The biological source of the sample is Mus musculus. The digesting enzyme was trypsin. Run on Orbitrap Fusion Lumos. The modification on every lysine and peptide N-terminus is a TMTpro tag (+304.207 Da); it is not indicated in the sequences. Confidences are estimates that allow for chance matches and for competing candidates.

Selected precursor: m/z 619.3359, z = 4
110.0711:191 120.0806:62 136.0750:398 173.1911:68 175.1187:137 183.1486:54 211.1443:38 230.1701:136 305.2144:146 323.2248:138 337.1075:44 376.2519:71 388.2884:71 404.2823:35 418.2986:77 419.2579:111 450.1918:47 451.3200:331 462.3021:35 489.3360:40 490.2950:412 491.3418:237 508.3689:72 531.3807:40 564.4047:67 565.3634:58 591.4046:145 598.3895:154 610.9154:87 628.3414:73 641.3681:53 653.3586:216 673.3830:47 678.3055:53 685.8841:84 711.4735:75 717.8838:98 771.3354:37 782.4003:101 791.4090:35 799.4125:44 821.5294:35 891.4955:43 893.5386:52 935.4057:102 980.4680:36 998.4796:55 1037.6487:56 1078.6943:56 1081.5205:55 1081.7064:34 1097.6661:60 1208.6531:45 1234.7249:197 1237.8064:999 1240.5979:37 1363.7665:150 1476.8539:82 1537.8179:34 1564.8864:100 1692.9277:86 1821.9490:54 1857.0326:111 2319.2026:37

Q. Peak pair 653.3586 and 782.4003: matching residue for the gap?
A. The residue mass of glutamate (E) is 129.0426, which matches the gap of 129.0417.

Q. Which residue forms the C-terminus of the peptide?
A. R (arginine).

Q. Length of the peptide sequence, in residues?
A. Residues: 15.

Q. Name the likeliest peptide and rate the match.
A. NAYEESLEHLETFKR
Estimated confidence: near certain

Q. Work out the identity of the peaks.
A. imm. H at 110.0711, imm. F at 120.0806, imm. Y at 136.0750, y1 at 175.1187, tag ion at 305.2144, b1 at 419.2579, a2 at 462.3021, b2 at 490.2950, b3 at 653.3586, y8-H2O^2 at 673.3830, b4 at 782.4003, b6-H2O at 980.4680, b6 at 998.4796, y6 at 1097.6661, y7 at 1234.7249, b8 at 1240.5979, y8 at 1363.7665, y9 at 1476.8539, y11 at 1692.9277

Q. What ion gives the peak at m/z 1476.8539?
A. m/z 1476.8539 is y9: the last 9 residues (LEHLETFKR), charge 1+.

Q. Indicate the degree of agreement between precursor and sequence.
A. Calculation gives m/z 619.3347, hence an error of +1.9 ppm.

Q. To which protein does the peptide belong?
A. Myosin-6 (Myh6, Q02566), residues 1488 to 1502; the same sequence is also encoded elsewhere (other genes: 1).